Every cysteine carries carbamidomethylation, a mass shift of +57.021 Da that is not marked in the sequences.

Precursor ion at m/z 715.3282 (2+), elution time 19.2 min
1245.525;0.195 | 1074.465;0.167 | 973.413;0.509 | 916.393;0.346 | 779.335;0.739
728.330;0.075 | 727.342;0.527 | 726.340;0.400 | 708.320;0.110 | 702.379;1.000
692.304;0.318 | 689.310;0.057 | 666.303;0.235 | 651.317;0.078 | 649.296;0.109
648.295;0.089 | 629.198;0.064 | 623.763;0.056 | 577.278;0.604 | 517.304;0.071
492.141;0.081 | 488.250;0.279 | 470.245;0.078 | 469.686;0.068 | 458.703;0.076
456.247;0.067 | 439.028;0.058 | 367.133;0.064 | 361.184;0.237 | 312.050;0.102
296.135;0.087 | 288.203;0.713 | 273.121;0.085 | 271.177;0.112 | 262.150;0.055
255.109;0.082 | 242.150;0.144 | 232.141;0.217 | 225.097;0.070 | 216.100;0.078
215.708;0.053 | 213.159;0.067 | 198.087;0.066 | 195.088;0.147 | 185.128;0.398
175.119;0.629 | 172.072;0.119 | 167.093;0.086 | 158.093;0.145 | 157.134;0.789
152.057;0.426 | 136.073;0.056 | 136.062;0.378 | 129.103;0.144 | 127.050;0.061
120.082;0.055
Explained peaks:
157.134: a(2)
779.335: y(6)
288.203: y(2)
175.119: y(1)
577.278: y(4)
973.413: y(8)
185.128: b(2)
916.393: y(7)
692.304: y(5)
1245.525: y(11)
1074.465: y(9)
195.088: internal GH
158.093: y(1)-NH3
242.150: b(3)
172.072: internal GN
271.177: y(2)-NH3
296.135: internal TGH
167.093: internal GH-CO
273.121: internal GNT
255.109: internal GNT-H2O
492.141: internal SDCE
651.317: b(7)
216.100: internal NT
458.703: y(7) 2+
225.097: internal HS
198.087: internal NT-H2O
Leading candidate: ALGNTGHSDCEIR, almost certain
Modified residues: only the fixed ones
Calculated monoisotopic mass: 1428.6416 Da
Mass error: +0.2 ppm
Intensity explained: 57%
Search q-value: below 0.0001
Source protein: Acetyltransferase (PMI3461, B4F2M8)
Measured neutral mass: 1428.642 Da
Order not shown by the fragments: A1-L2, C10-E11

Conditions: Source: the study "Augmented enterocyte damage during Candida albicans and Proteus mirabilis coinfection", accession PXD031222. Species in the dataset: Candida albicans and Proteus mirabilis HI4320. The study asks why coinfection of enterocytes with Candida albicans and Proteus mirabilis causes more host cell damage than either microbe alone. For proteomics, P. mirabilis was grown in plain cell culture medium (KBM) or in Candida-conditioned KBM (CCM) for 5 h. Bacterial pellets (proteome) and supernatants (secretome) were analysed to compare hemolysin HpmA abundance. Protease used: trypsin. Instrument: Q Exactive HF.